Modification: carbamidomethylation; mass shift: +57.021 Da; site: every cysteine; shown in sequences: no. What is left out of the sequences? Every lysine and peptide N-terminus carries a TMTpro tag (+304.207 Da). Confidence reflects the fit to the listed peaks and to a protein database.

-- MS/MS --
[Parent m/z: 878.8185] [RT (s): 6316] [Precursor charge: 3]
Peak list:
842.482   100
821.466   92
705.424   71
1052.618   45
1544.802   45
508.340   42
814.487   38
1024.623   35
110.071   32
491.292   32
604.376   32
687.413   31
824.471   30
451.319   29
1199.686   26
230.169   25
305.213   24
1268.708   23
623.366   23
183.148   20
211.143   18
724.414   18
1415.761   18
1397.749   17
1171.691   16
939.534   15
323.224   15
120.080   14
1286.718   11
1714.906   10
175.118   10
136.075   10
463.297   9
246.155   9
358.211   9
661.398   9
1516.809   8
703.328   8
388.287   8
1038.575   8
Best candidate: WITHPLFSEELGVPTDGK 99%
Mods: only the fixed ones; Molecular formula: C110[13C]14H190N24[15N]4O34; Share of listed intensity explained: 91%; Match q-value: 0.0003; Taxon: Mus musculus; Observed mass: 2633.434 Da; Stretches of unproven order: L11-G12
Peak annotations:
110.071 → H immonium
120.080 → F immonium
183.148 → int. PL-28
211.143 → int. PL
305.213 → intact tag
358.211 → int. PLF
451.319 → y1
463.297 → a1
491.292 → b1
508.340 → y2
604.376 → b2
623.366 → y3
687.413 → b3-18
703.328 → int. PLFSEE
705.424 → b3
724.414 → y4
814.487 → a4
821.466 → y5
824.471 → b4-18
842.482 → b4
939.534 → b5
1024.623 → a6
1052.618 → b6
1171.691 → a7
1199.686 → b7
1268.708 → b8-18
1286.718 → b8
1397.749 → b9-18
1415.761 → b9
1516.809 → a10
1544.802 → b10
1714.906 → b12

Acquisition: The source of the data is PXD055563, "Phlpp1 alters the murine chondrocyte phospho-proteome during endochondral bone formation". The sample was sourced from Mus musculus. Sample details: material: chondrocytes; extract: total protein (unenriched); fraction: 01. Protein digestion was performed with trypsin. Data were collected on Orbitrap Fusion Lumos.